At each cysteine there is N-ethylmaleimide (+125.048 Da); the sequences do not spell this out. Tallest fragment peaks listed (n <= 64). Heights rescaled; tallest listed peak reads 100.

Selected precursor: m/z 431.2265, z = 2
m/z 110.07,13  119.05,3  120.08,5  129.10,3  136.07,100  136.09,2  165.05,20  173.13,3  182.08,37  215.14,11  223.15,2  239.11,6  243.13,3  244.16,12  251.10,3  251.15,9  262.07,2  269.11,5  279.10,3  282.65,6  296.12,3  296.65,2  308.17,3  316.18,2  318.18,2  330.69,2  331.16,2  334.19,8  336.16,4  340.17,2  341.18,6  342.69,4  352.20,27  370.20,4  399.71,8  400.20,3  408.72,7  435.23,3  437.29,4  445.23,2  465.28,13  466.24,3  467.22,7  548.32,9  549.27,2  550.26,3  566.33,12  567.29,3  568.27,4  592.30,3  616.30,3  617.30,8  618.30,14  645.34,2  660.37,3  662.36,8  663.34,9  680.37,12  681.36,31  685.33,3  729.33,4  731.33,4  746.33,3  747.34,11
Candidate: LTHLTNY (0.95)
Modified residues: none; Theoretical neutral mass: 860.4392 Da; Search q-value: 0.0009; Observed mass: 860.438 Da
Matched peaks: 182.08 is y1 +Y | 296.12 is y2 +N | 215.14 is b2 +LT | 352.20 is b3 +H | 465.28 is b4 +L | 566.33 is b5 +T | 680.37 is b6 +N | 279.10 is y2-NH3 | 731.33 is y6-NH3 | 334.19 is b3-H2O | 548.32 is b5-H2O | 662.36 is b6-H2O | 663.34 is b6-NH3 | 437.29 is a4 | 223.15 is int HL-CO | 239.11 is int TH | 251.15 is int HL | 466.24 is int HLTN | 110.07 is immonium H | 136.07 is immonium Y

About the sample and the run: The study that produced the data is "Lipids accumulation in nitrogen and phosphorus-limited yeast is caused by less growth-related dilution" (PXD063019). The study covers Yarrowia lipolytica and Rhodotorula toruloides. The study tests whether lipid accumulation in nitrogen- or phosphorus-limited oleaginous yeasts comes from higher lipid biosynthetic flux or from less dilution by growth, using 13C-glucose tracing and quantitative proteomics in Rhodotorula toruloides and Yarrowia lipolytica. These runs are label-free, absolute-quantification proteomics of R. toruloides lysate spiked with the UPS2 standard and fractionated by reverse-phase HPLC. Sample details: strain: IFO0880; material: cells; method: label-free data-dependent acquisition, Orbitrap Fusion Lumos. The digest was prepared with trypsin. MS2 fragmentation method: HCD.